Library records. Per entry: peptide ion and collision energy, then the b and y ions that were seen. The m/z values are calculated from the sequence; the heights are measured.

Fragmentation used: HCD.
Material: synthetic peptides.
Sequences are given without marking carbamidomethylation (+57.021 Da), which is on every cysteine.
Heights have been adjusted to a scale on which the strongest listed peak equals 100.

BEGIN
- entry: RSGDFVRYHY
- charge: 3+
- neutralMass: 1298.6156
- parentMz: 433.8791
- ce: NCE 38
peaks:
1. 182.0812 = 20 "y1"
2. 244.1404 = 2 "b2"
3. 301.1619 = 8 "b3"
4. 319.1401 = 10 "y2"
5. 409.7170 = 100 "b7^2"
6. 416.1888 = 78 "b4"
7. 442.7243 = 3 "y6^2"
8. 482.2034 = 1 "y3"
9. 491.2487 = 10 "b8^2"
10. 528.7485 = 1 "y8^2"
11. 559.7781 = 9 "b9^2"
12. 563.2573 = 22 "b5"
13. 638.3045 = 6 "y4"
14. 662.3256 = 17 "b6"
15. 737.3729 = 4 "y5"
16. 818.4268 = 1 "b7"
17. 884.4413 = 2 "y6"
18. 981.4901 = 5 "b8"
19. 999.4683 = 1 "y7"
20. 1056.4897 = 1 "y8"
21. 1143.5217 = 1 "y9"
END

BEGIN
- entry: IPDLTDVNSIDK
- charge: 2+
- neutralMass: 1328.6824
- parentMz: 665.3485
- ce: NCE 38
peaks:
1. 147.1128 = 37 "y1"
2. 211.1441 = 16 "b2"
3. 262.1397 = 91 "y2"
4. 326.1711 = 100 "b3"
5. 375.2238 = 27 "y3"
6. 439.2551 = 5 "b4"
7. 462.2558 = 53 "y4"
8. 540.3028 = 2 "b5"
9. 560.2800 = 3 "y10^2"
10. 576.2988 = 64 "y5"
11. 608.8064 = 20 "y11^2"
12. 655.3297 = 9 "b6"
13. 675.3672 = 53 "y6"
14. 754.3981 = 4 "b7"
15. 790.3941 = 49 "y7"
16. 868.4411 = 2 "b8"
17. 891.4418 = 78 "y8"
18. 955.4731 = 2 "b9"
19. 1004.5259 = 45 "y9"
20. 1119.5529 = 58 "y10"
21. 1216.6056 = 15 "y11"
END

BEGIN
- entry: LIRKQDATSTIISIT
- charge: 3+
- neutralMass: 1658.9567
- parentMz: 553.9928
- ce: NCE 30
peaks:
1. 120.0655 = 63 "y1"
2. 227.1754 = 8 "b2"
3. 233.1496 = 16 "y2"
4. 320.1816 = 3 "y3"
5. 320.2187 = 1 "b5^2"
6. 377.7321 = 3 "b6^2"
7. 383.2765 = 8 "b3"
8. 413.2507 = 2 "b7^2"
9. 433.2657 = 1 "y4"
10. 463.7745 = 5 "b8^2"
11. 507.2906 = 6 "b9^2"
12. 511.3715 = 1 "b4"
13. 557.8144 = 60 "b10^2"
14. 614.3564 = 100 "b11^2"
15. 639.4301 = 2 "b5"
16. 670.8984 = 26 "b12^2"
17. 714.4145 = 28 "b13^2"
18. 754.4570 = 3 "b6"
19. 770.9565 = 1 "b14^2"
20. 825.4941 = 3 "b7"
21. 926.5418 = 4 "b8"
22. 1013.5738 = 3 "b9"
23. 1114.6215 = 4 "b10"
24. 1227.7056 = 3 "b11"
END

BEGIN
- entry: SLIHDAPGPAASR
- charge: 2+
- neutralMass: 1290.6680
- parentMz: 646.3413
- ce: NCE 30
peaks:
1. 175.1190 = 5 "y1"
2. 201.1234 = 16 "b2"
3. 262.1510 = 1 "y2"
4. 314.2074 = 2 "b3"
5. 451.2664 = 15 "b4"
6. 489.7412 = 100 "y10^2"
7. 501.2780 = 2 "y5"
8. 546.2833 = 19 "y11^2"
9. 558.2994 = 5 "y6"
10. 566.2933 = 21 "b5"
11. 637.3304 = 36 "b6"
12. 655.3522 = 84 "y7"
13. 726.3893 = 55 "y8"
14. 841.4163 = 62 "y9"
15. 978.4752 = 36 "y10"
16. 1030.5316 = 2 "b11"
17. 1091.5592 = 3 "y11"
END

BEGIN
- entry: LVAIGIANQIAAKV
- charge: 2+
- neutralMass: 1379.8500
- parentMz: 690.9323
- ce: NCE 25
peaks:
1. 118.0863 = 4 "y1"
2. 213.1598 = 37 "b2"
3. 246.1812 = 22 "y2"
4. 284.1969 = 71 "b3"
5. 317.2183 = 12 "y3"
6. 388.2554 = 22 "y4"
7. 397.2809 = 17 "b4"
8. 454.3024 = 19 "b5"
9. 501.3395 = 6 "y5"
10. 549.3375 = 17 "y11^2"
11. 567.3865 = 12 "b6"
12. 584.8561 = 28 "y12^2"
13. 629.3981 = 5 "y6"
14. 638.4236 = 6 "b7"
15. 743.4410 = 21 "y7"
16. 814.4781 = 48 "y8"
17. 880.5251 = 5 "b9"
18. 927.5622 = 14 "y9"
19. 984.5837 = 100 "y10"
20. 993.6091 = 9 "b10"
21. 1064.6462 = 5 "b11"
22. 1097.6677 = 19 "y11"
23. 1135.6833 = 10 "b12"
24. 1168.7048 = 41 "y12"
END

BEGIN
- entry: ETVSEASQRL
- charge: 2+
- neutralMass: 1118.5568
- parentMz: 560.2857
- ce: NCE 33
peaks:
1. 132.1019 = 8 "y1"
2. 231.0975 = 14 "b2"
3. 288.2030 = 7 "y2"
4. 416.2616 = 9 "y3"
5. 503.2936 = 31 "y4"
6. 574.3307 = 61 "y5"
7. 703.3734 = 30 "y6"
8. 790.4053 = 100 "y7"
9. 889.4738 = 32 "y8"
10. 990.5214 = 3 "y9"
END

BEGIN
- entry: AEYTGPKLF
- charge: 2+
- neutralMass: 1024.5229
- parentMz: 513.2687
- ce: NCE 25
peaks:
1. 166.0863 = 30 "y1"
2. 201.0870 = 69 "b2"
3. 279.1703 = 6 "y2"
4. 331.6972 = 1 "y6^2"
5. 364.1503 = 14 "b3"
6. 374.1872 = 1 "b7^2"
7. 407.2653 = 2 "y3"
8. 413.2289 = 24 "y7^2"
9. 430.7292 = 2 "b8^2"
10. 465.1980 = 10 "b4"
11. 477.7502 = 1 "y8^2"
12. 504.3181 = 11 "y4"
13. 522.2195 = 2 "b5"
14. 561.3395 = 55 "y5"
15. 662.3872 = 63 "y6"
16. 747.3672 = 9 "b7"
17. 825.4505 = 100 "y7"
18. 860.4512 = 30 "b8"
19. 954.4931 = 4 "y8"
END

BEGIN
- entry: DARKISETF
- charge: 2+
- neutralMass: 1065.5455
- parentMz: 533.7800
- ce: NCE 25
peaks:
1. 166.0863 = 21 "y1"
2. 187.0713 = 3 "b2"
3. 267.1339 = 48 "y2"
4. 343.1725 = 4 "b3"
5. 396.1765 = 4 "y3"
6. 400.7167 = 16 "b7^2"
7. 451.2405 = 88 "b8^2"
8. 471.2674 = 5 "b4"
9. 476.2665 = 100 "y8^2"
10. 483.2086 = 4 "y4"
11. 584.3515 = 24 "b5"
12. 671.3835 = 6 "b6"
13. 800.4261 = 46 "b7"
14. 901.4738 = 12 "b8"
END

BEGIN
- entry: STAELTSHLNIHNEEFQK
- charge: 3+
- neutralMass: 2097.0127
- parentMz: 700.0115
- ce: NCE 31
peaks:
1. 147.1128 = 53 "y1"
2. 189.0870 = 47 "b2"
3. 275.1714 = 18 "y2"
4. 389.1667 = 31 "b4"
5. 422.2398 = 19 "y3"
6. 466.2170 = 16 "y7^2"
7. 704.8521 = 45 "y11^2"
8. 748.3680 = 50 "y12^2"
9. 774.3761 = 15 "b14^2"
10. 794.3679 = 30 "y6"
11. 798.8919 = 94 "y13^2"
12. 855.4339 = 97 "y14^2"
13. 912.4316 = 20 "b16^2"
14. 919.9552 = 72 "y15^2"
15. 931.4268 = 25 "y7"
16. 955.4738 = 100 "y16^2"
17. 1044.5109 = 17 "y8"
18. 1054.5164 = 24 "b10"
19. 1158.5538 = 18 "y9"
END

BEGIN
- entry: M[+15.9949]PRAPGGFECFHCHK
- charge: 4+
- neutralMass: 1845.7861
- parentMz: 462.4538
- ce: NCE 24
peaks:
1. 147.1128 = 14 "y1"
2. 201.1019 = 3 "b3^2"
3. 236.6205 = 9 "b4^2"
4. 285.1469 = 2 "b5^2"
5. 313.6576 = 9 "b6^2"
6. 342.1683 = 4 "b7^2"
7. 388.8286 = 9 "y8^3"
8. 401.1966 = 3 "b3"
9. 407.8358 = 7 "y9^3"
10. 415.7025 = 2 "b8^2"
11. 444.2024 = 6 "y3"
12. 444.6838 = 9 "y6^2"
13. 459.1939 = 45 "y11^3"
14. 472.2337 = 28 "b4"
15. 480.2238 = 4 "b9^2"
16. 509.2051 = 26 "y7^2"
17. 534.9066 = 5 "y13^3"
18. 567.2575 = 100 "y14^3"
19. 569.2864 = 6 "b5"
20. 581.2613 = 7 "y4"
21. 582.7393 = 18 "y8^2"
22. 611.2501 = 33 "y9^2"
23. 626.3079 = 5 "b6"
24. 639.7608 = 73 "y10^2"
25. 683.3293 = 6 "b7"
26. 688.2872 = 8 "y11^2"
27. 723.8057 = 2 "y12^2"
END